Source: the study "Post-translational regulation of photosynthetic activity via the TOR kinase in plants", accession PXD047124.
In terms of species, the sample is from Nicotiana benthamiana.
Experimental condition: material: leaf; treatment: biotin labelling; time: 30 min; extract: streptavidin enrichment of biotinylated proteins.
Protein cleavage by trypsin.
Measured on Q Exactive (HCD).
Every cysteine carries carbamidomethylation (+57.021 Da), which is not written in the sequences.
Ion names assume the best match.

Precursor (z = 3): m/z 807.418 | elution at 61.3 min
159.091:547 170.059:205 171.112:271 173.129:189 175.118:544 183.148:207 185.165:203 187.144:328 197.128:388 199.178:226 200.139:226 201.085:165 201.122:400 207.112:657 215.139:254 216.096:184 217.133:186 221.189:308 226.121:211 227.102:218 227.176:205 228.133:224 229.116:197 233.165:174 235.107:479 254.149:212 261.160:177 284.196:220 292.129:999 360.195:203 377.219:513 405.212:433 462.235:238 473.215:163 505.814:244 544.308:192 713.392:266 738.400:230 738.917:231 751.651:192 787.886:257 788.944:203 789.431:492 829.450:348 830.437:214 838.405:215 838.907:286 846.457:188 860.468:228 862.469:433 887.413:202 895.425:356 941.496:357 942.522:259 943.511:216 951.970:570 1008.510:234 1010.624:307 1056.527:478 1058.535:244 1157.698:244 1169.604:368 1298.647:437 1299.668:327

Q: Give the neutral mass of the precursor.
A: The neutral mass is 2419.232 Da, from (m/z − 1.00728) × 3.

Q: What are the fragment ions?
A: y1 = 175.12, a2 = 207.11, b2 = 235.11, internal GLI = 284.20, b3 = 292.13, a4 = 377.22, b4 = 405.21, y13++ = 787.89, b8-NH3 = 829.45, y14++ = 838.41, y14++ isotope = 838.91, y15++ = 895.43, y8 = 941.50, y16++ = 951.97, y17++ = 1008.51, y9 = 1056.53, y10 = 1169.60, y11 = 1298.65

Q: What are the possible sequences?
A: AYGLILNTFEELDGHLLSQMR
Assignment confidence: very high

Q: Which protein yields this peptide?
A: 7-deoxyloganetic acid glucosyltransferase (LOC107783636, A0A1S3Z7D3, Nicotiana tabacum), residues 266 to 286.

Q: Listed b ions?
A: b2, b3 and b4.

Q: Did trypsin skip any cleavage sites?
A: There are none.

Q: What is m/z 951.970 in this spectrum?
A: m/z 951.970 is identified as y16++, representing the last 16 residues (LNTFEELDGHLLSQMR), charge 2+.